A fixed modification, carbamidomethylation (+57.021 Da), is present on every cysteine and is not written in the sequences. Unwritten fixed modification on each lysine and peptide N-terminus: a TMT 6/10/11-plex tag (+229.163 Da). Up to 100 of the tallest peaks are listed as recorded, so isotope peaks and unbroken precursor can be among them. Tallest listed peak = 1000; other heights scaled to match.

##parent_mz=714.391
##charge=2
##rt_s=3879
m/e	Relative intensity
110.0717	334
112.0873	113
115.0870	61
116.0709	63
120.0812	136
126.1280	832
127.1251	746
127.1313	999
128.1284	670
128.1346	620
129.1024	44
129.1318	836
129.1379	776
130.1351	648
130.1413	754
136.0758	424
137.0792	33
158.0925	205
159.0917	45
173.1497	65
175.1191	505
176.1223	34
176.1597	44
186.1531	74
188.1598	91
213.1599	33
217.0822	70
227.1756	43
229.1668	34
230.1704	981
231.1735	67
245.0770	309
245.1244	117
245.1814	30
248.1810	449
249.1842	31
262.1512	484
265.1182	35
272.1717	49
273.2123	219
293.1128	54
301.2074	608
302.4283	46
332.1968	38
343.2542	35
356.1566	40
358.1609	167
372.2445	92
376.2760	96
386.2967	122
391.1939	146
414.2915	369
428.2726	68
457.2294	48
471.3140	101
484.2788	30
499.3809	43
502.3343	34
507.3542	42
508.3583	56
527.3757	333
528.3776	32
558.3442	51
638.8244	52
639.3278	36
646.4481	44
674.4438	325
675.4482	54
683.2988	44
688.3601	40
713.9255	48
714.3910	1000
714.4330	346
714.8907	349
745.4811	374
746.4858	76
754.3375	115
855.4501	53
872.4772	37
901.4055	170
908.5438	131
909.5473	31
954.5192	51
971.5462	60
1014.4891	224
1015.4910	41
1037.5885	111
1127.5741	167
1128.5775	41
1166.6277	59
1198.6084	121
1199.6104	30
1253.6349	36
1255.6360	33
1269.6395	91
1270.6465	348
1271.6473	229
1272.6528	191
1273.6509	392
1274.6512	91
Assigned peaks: 112.0873 = Imm-R-NH3, 120.0812 = Imm-F, 126.1280 = reporter ion, 127.1251 = reporter ion, 127.1313 = reporter ion, 128.1284 = reporter ion, 128.1346 = reporter ion, 129.1318 = reporter ion, 129.1379 = reporter ion, 130.1351 = reporter ion, 130.1413 = reporter ion, 136.0758 = Imm-Y, 137.0792 = Imm-Y iso1, 158.0925 = y1-NH3, 175.1191 = y1, 176.1223 = y1 iso1, 217.0822 = internal-ES, 227.1756 = internal-IL, 230.1704 = cleaved tag, 231.1735 = cleaved tag iso1, 245.1244 = y2-NH3, 262.1512 = y2, 265.1182 = internal-YE-CO, 273.2123 = a1, 293.1128 = internal-YE, 301.2074 = b1, 332.1968 = internal-LFA, 386.2967 = a2, 391.1939 = y3, 414.2915 = b2, 499.3809 = a3, 527.3757 = b3, 528.3776 = b3 iso1, 646.4481 = a4, 674.4438 = b4, 675.4482 = b4 iso1, 683.2988 = y5, 714.3910 = precursor++, 714.8907 = precursor++ iso1, 745.4811 = b5, 746.4858 = b5 iso1, 754.3375 = y6, 901.4055 = y7, 908.5438 = b6, 909.5473 = b6 iso1, 1014.4891 = y8, 1015.4910 = y8 iso1, 1037.5885 = b7, 1127.5741 = y9, 1128.5775 = y9 iso1, 1166.6277 = b8
Sequence: AILFAYEESR
Confidence in the match: 99%
Modifications: only the fixed ones
Formula: C63[13C]4H103N14[15N]O19
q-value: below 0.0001
Protein match: Circadian clock oscillator protein KaiC (kaiC, Q79PF4)
Position in protein: 312-321
Observed mass: 1426.767 Da

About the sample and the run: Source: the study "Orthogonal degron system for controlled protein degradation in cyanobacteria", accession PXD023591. The sample is from Synechococcus elongatus PCC 7942 = FACHB-805. The sample: strain: PCC 7942; method: TMT labelling, nanoLC-MS/MS Q Exactive HF-X, HCD DDA; mixed conditions: uninduced, 2 h induced, 4 h induced degron system (3 replicates each). Protease used: trypsin.